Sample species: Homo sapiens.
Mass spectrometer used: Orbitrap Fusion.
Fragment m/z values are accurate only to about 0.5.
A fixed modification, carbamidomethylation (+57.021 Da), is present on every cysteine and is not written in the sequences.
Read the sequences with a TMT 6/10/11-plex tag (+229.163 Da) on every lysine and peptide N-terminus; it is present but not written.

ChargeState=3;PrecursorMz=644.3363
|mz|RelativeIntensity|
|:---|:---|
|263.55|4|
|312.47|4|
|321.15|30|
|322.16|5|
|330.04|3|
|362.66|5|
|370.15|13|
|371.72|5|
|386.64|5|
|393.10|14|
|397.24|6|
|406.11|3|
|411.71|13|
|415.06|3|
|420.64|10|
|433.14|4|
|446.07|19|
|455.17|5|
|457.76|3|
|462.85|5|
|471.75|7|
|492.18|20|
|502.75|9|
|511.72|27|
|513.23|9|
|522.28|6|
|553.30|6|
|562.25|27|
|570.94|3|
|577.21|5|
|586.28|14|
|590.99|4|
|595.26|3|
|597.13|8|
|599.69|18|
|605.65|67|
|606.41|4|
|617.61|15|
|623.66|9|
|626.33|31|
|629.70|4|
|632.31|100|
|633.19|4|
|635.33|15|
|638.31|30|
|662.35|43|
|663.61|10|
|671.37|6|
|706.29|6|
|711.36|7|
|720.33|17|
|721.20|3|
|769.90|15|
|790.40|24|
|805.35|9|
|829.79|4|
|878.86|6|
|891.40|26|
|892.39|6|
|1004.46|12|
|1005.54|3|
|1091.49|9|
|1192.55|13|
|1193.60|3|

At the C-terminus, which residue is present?
Arginine (R)

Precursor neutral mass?
Mass (neutral) 1929.987 Da, computed as (m/z − 1.00728) × 3.

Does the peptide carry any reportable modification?
Yes, this peptide carries phosphorylation on S3.

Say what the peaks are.
- b3-98^2+, 263.55
- b4-98^2+, 321.15
- b4^2+, 370.15
- b5-98^2+, 371.72
- y3, 393.10
- b6-98^2+, 415.06
- b5^2+, 420.64
- y8^2+, 446.07
- b7-98^2+, 471.75
- y4, 492.18
- y9^2+, 502.75
- b7-18^2+, 511.72
- b8-98^2+, 522.28
- b8-18^2+, 562.25
- b9-98^2+, 586.28
- b9-18^2+, 626.33
- b9^2+, 635.33
- precursor-18^3+, 638.31
- y6, 662.35
- b10^2+, 663.61
- b11-98^2+, 671.37
- b11^2+, 720.33
- b12^2+, 769.90
- y7, 790.40
- b13^2+, 805.35
- b14-98^2+, 829.79
- b14^2+, 878.86
- y8, 891.40
- y8 13C, 892.39
- y9, 1004.46
- y9 13C, 1005.54
- y10, 1091.49
- y11, 1192.55
- y11 13C, 1193.60

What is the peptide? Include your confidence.
RAS[Phospho]DTSLTQGIVAFR 0.99

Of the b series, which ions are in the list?
b4, b5, b9, b10, b11, b12, b13 and b14.